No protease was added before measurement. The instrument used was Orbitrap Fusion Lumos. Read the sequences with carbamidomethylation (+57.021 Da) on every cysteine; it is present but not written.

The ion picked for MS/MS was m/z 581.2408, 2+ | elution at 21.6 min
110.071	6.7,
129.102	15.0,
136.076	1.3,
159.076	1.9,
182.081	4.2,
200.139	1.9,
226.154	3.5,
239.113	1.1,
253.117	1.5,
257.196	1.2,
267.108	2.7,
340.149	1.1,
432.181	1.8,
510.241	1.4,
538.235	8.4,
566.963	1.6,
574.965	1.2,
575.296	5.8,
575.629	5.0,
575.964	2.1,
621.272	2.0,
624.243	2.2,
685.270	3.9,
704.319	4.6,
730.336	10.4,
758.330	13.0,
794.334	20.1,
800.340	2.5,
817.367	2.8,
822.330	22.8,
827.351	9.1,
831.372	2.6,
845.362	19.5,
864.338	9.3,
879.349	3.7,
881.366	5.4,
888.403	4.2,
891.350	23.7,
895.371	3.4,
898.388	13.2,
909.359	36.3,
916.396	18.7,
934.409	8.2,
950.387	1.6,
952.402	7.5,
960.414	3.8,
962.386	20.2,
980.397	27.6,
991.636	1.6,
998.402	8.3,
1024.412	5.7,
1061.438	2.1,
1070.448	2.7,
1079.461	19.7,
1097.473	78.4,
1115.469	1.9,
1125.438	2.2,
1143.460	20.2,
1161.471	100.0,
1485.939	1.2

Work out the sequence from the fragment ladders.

The neutral mass of the precursor (m/z 581.2408, 2+) is 1160.467 Da.

y series, C-terminal end first, starting from the mass of water plus a proton (19.018):
y1 182.081: +163.063 = Y
y2 253.117: +71.036 = A
y3 340.149: +87.032 = S
y5 624.243: +284.094 = a mass that would fit H + M(+15.99)
y7 895.371: +271.128 = a mass that would fit D + R
y8 1024.412: +129.041 = E
Subtract the last y ion from the whole peptide (MH+): 137.06 = H

The b-ion series, read from the N-terminus, with a start of 1.007 (one proton):
b2 267.108: +266.101 = a mass that would fit E + H
b4 538.235: +271.127 = a mass that would fit D + R
b5 685.270: +147.035 = M(+15.99)
b6 822.330: +137.060 = H
b7 909.359: +87.029 = S
b8 980.397: +71.038 = A
Going from the last b ion to the whole peptide (MH+ minus water): 163.07 = Y

So far the sequence reads HE{271.127}M[+15.9949]HSAY, with masses in place of the unread parts.

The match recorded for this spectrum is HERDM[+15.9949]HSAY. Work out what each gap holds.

The gap of 271.127 is RD, calculated 271.128.
Peptide mass: 1160.467 Da (calculated).

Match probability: 99%
Peak annotations:
| m/z | ion |
|---|---|
| 110.071 | Imm-H |
| 136.076 | Imm-Y |
| 182.081 | y1 |
| 239.113 | a2 |
| 253.117 | y2 |
| 267.108 | b2 |
| 340.149 | y3 |
| 510.241 | a4 |
| 538.235 | b4 |
| 621.272 | b5-CH4SO |
| 624.243 | y5 |
| 685.270 | b5 |
| 758.330 | b6-CH4SO |
| 794.334 | a6 |
| 822.330 | b6 |
| 831.372 | y7-CH4SO |
| 845.362 | b7-CH4SO |
| 881.366 | a7 |
| 891.350 | b7-H2O |
| 895.371 | y7 |
| 909.359 | b7 |
| 916.396 | b8-CH4SO |
| 952.402 | a8 |
| 960.414 | y8-CH4SO |
| 962.386 | b8-H2O |
| 980.397 | b8 |
| 1024.412 | y8 |
| 1161.471 | p |